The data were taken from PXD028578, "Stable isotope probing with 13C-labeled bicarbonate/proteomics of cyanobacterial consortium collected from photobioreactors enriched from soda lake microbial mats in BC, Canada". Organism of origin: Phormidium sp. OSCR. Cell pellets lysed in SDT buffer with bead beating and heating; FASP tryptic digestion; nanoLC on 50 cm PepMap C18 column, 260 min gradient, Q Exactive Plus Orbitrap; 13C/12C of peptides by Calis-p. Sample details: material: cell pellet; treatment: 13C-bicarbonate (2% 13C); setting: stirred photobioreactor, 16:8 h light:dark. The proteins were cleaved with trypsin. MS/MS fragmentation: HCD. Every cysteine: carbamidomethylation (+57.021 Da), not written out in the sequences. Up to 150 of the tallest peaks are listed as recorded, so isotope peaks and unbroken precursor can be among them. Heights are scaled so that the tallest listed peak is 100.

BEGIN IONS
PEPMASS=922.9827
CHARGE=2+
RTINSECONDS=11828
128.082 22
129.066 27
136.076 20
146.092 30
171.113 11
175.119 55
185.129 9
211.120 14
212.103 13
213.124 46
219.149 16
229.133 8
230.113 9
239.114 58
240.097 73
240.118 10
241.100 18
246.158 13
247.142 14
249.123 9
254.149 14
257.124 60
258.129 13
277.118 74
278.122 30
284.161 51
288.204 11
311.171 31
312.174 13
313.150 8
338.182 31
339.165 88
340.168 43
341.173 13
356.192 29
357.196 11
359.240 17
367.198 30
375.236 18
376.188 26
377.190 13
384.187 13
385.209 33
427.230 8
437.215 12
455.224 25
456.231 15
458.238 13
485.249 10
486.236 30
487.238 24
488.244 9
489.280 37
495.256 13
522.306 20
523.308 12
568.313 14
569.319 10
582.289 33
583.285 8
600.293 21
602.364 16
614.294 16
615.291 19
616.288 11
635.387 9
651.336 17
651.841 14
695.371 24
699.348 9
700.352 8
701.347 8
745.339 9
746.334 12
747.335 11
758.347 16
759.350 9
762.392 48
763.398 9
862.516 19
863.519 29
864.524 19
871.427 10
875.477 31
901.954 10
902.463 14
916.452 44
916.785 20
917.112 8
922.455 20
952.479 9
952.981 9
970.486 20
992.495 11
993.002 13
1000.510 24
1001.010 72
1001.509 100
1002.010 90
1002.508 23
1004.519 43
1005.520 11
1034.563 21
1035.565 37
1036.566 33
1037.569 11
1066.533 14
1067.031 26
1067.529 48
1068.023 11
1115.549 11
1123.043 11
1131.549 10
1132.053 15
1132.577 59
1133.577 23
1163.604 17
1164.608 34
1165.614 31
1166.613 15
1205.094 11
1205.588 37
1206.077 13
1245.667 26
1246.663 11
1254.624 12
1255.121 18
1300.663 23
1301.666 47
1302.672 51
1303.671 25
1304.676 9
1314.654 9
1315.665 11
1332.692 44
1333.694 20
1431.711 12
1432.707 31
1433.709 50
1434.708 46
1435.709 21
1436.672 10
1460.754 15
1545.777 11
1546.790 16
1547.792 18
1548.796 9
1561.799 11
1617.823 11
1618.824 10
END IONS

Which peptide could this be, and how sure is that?
[Acetyl]-AVATQSLQELCINSIR (confidence 0.99)

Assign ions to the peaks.
1132.577 (y9), 175.119 (y1), 284.161 (b3), 762.392 (y6), 213.124 (b2), 1332.692 (y11), 1004.519 (y8), 489.280 (y4), 582.289 (b6-H2O), 385.209 (b4), 875.477 (y7), 367.198 (b4-H2O), 1245.667 (y10), 695.371 (b7-H2O), 1133.577 (y9 M+1), 600.293 (b6), 1333.694 (y11 M+1), 970.486 (b9), 375.236 (y3), 602.364 (y5), 1460.754 (y12), 1066.533 (b10-NH3), 495.256 (b5-H2O), 1005.520 (y8 M+1), 1246.663 (y10 M+1), 1115.549 (y9-NH3), 1561.799 (y13), 1315.665 (y11-NH3), 288.204 (y2), 185.129 (a2), 763.398 (y6 M+1), 952.479 (b9-H2O)

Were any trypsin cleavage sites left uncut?
No.